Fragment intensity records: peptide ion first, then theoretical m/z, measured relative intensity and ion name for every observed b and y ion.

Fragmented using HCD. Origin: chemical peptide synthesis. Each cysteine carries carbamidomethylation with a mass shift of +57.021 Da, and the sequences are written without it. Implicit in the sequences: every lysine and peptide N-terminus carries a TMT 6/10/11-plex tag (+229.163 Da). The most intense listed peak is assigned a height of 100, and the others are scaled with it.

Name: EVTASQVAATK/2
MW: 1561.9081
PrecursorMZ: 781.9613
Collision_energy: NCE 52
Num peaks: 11
359.213 100 b1
376.276 16 y1
458.281 34 b2
477.323 10 y2
548.361 5 y3
559.329 27 b3
619.398 4 y4
630.366 15 b4
717.398 12 b5
845.457 6 b6
944.525 1 b7

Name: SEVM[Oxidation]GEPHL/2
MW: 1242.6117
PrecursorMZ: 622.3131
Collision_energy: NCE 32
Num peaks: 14
269.161 32 y2
317.202 3 b1
366.214 100 y3
446.245 10 b2
495.256 1 y4
545.313 16 b3
552.278 3 y5
556.766 40 b8 2+
692.349 12 b4
699.313 1 y6
749.370 9 b5
798.381 1 y7
878.413 75 b6
975.465 4 b7

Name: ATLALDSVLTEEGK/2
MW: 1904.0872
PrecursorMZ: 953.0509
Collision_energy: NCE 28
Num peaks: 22
301.207 33 b1
376.276 24 y1
402.255 31 b2
433.297 47 y2
515.339 38 b3
562.340 23 y3
586.376 53 b4
691.382 16 y4
699.460 33 b5
792.430 40 y5
814.487 100 b6
901.519 27 b7
905.514 50 y6
1000.588 28 b8
1004.583 14 y7
1091.615 89 y8
1113.672 29 b9
1206.641 40 y9
1319.726 24 y10
1343.762 14 b11
1390.763 20 y11
1604.894 16 y13

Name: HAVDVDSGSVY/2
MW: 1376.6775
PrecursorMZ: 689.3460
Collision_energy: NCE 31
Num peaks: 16
182.081 29 y1
281.150 20 y2
367.229 15 b1
376.219 19 b5 2+
433.732 100 b6 2+
438.266 20 b2
477.248 47 b7 2+
505.759 24 b8 2+
537.335 38 b3
549.275 21 b9 2+
652.362 86 b4
751.430 49 b5
866.457 69 b6
953.489 14 b7
1010.510 30 b8
1097.542 55 b9

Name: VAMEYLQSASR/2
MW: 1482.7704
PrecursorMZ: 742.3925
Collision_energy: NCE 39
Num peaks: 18
175.119 78 y1
262.151 11 y2
329.239 92 b1
333.188 10 y3
400.276 64 b2
420.220 18 y4
531.316 31 b3
548.279 13 y5
660.359 98 b4
661.363 34 y6
823.422 100 b5
824.426 62 y7
936.506 43 b6
953.469 21 y8
1064.565 14 b7
1084.509 25 y9
1151.597 5 b8
1155.546 69 y10

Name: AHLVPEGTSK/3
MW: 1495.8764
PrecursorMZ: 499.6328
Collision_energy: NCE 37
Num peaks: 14
219.637 9 b2 2+
276.179 11 b3 2+
301.207 13 b1
325.713 2 b4 2+
376.276 20 y1
424.240 25 y6 2+
438.266 100 b2
463.308 27 y2
551.350 79 b3
564.355 12 y3
621.377 64 y4
650.419 38 b4
750.419 36 y5
847.472 31 y6

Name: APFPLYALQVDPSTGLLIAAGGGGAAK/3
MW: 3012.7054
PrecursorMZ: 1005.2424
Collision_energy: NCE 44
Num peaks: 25
301.207 39 b1
376.276 54 y1
398.260 10 b2
447.313 37 y2
518.350 16 y3
545.328 75 b3
575.371 16 y4
614.385 3 y12 2+
632.393 18 y5
642.381 6 b4
689.414 22 y6
746.436 51 y7
755.465 100 b5
785.462 3 y16 2+
817.473 30 y8
888.510 29 y9
918.529 47 b6
989.566 62 b7
1001.594 13 y10
1102.650 30 b8
1114.678 5 y11
1230.708 25 b9
1284.784 2 y13
1329.777 9 b10
1444.804 23 b11

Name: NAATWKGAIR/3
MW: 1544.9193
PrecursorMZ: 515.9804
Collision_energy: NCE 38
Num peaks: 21
175.119 100 y1
288.203 4 y2
344.213 19 b1
359.240 2 y3
387.263 10 y5 2+
415.250 20 b2
416.262 13 y4
480.303 7 y6 2+
486.287 18 b3
530.827 8 y7 2+
565.840 22 b6 2+
566.345 24 y8 2+
587.335 14 b4
594.351 36 b7 2+
601.864 19 y9 2+
629.869 69 b8 2+
686.411 36 b9 2+
773.414 2 b5
959.599 1 y6
1060.646 2 y7
1131.684 2 y8

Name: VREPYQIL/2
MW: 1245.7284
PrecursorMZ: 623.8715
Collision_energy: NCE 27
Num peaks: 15
132.102 3 y1
245.186 16 y2
329.239 3 b1
356.221 1 b4 2+
373.245 2 y3
437.753 7 b5 2+
485.340 2 b2
501.782 72 b6 2+
558.324 100 b7 2+
614.382 10 b3
633.361 8 y5
874.498 4 b5
918.504 2 y7
1002.557 10 b6
1115.641 2 b7

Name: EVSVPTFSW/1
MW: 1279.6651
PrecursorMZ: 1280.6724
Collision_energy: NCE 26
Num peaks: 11
359.213 8 b1
439.198 2 y3
458.281 13 b2
545.313 27 b3
637.298 17 y5
644.382 100 b4
736.366 2 y6
741.434 3 b5
842.482 6 b6
989.551 8 b7
1076.583 6 b8

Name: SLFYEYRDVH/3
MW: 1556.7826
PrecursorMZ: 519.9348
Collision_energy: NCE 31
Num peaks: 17
156.077 77 y1
255.145 25 y2
317.202 4 b1
345.172 17 y5 2+
370.172 1 y3
430.286 15 b2
491.225 2 y7 2+
564.759 1 y8 2+
577.355 37 b3
594.816 3 b7 2+
652.330 100 b8 2+
689.337 8 y5
701.864 27 b9 2+
740.418 6 b4
818.379 8 y6
869.461 7 b5
981.442 4 y7

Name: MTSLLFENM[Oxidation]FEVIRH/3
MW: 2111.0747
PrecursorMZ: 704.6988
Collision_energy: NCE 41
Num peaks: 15
156.077 31 y1
312.178 14 y2
361.211 13 b1
425.262 12 y3
462.258 14 b2
524.330 20 y4
549.290 70 b3
653.373 18 y5
662.374 100 b4
775.459 70 b5
800.441 18 y6
922.527 12 b6
947.477 1 y7
1051.570 6 b7
1165.612 2 b8

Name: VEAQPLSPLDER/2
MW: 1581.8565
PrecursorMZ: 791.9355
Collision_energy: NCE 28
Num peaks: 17
175.119 15 y1
304.162 100 y2
329.239 18 b1
458.281 19 b2
529.318 12 b3
629.325 5 y5
657.377 47 b4
716.357 6 y6
867.514 11 b6
926.494 38 y8
954.546 19 b7
1054.553 5 y9
1125.590 15 y10
1164.683 3 b9
1254.632 18 y11
1279.710 61 b10
1408.752 7 b11

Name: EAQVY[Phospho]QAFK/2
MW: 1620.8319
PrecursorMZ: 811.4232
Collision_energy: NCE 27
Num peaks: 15
359.213 100 b1
376.276 98 y1
430.250 77 b2
523.344 50 y2
558.308 66 b3
594.381 31 y3
657.377 52 b4
722.440 23 y4
900.407 19 b5
965.469 38 y5
1028.465 15 b6
1064.538 38 y6
1099.502 16 b7
1246.571 25 b8
1263.634 37 y8